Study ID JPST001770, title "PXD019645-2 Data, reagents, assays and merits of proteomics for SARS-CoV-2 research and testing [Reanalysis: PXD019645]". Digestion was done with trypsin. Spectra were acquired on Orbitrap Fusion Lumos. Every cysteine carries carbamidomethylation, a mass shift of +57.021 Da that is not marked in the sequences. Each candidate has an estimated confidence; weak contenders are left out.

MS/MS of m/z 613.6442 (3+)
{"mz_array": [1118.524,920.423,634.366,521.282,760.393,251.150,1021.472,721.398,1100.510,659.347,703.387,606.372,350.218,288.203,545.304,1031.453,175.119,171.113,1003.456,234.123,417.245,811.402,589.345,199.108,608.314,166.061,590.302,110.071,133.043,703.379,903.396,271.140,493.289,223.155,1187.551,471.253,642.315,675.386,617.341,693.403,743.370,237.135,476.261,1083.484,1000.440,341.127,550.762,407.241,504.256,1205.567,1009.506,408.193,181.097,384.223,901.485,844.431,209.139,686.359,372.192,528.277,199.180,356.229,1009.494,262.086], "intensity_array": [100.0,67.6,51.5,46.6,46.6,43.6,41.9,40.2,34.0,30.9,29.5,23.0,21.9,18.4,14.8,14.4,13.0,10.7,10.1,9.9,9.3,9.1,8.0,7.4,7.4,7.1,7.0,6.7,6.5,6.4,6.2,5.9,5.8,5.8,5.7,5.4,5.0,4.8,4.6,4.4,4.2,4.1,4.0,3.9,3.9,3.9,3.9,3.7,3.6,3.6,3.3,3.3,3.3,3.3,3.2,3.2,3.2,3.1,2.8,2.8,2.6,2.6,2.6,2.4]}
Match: LHVGNISPTCTNQELR, very strong
PTMs: only the fixed ones | Calculated monoisotopic mass: 1837.9105 Da | Matched intensity: 86% | Cleavages seen: 14 of 15 | Measured neutral mass: 1837.911 Da | Residues the ladder does not order: L1-H2
Peak assignments: y9 (1118.52) | y7 (920.42) | b6 (634.37) | b5 (521.28) | y6 (760.39) | b2 (251.15) | y8 (1021.47) | b7 (721.40) | y9-H2O (1100.51) | y5 (659.35) | b7-H2O (703.39) | a6 (606.37) | b3 (350.22) | y2 (288.20) | y4 (545.30) | y1 (175.12) | PT-CO internal (171.11) | y8-H2O (1003.46) | y3 (417.25) | PT internal (199.11) | imm H (110.07) | imm C(cam) (133.04) | y7-NH3 (903.40) | VGN internal (271.14) | a5 (493.29) | a2 (223.16) | y10-H2O (1187.55) | y5-NH3 (642.32) | b6-NH3 (617.34) | a7 (693.40) | y6-NH3 (743.37) | HV internal (237.14) | y9-H2O 2+ (550.76) | b4 (407.24) | b5-NH3 (504.26) | y10 (1205.57) | PT-H2O internal (181.10) | VGNI internal (384.22) | b9-H2O (901.49) | HV-CO internal (209.14) | y4-NH3 (528.28) | TC internal (262.09)